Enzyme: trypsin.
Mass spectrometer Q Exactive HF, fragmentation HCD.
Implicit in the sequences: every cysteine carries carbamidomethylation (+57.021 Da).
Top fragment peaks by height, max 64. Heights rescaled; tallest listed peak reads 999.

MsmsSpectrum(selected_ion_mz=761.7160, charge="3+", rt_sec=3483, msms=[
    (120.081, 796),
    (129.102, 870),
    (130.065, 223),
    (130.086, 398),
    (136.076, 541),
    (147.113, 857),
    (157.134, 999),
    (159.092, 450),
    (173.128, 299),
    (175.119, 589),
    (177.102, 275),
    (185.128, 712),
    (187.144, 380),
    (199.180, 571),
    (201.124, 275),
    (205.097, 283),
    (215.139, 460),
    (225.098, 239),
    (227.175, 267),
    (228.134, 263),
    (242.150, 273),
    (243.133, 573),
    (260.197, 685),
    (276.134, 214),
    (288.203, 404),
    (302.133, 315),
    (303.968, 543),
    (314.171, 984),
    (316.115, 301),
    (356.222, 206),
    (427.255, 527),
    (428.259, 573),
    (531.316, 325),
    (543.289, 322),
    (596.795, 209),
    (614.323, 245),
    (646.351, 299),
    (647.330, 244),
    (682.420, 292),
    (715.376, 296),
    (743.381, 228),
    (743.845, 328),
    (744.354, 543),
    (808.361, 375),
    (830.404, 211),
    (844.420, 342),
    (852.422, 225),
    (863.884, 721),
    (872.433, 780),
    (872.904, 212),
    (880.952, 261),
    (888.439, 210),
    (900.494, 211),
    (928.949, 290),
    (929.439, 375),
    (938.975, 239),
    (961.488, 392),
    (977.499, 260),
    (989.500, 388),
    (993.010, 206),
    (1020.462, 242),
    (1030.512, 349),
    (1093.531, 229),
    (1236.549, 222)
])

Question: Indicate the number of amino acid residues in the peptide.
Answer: 20 amino acid residues.

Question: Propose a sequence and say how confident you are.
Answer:
#1 AIELLQEFSDQHPEN[Deamidated]AAEIK [98%]

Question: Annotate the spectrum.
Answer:
120.081: imm F
129.102: y1-H2O+
130.086: y1-NH3+
147.113: y1+
157.134: a2+
185.128: b2+
260.197: y2+
314.171: b3+
316.115: int. EN[Deamidated]A
427.255: b4+
531.316: y5+
743.845: y13++
808.361: y14++
863.884: y15-NH3++
872.433: y8+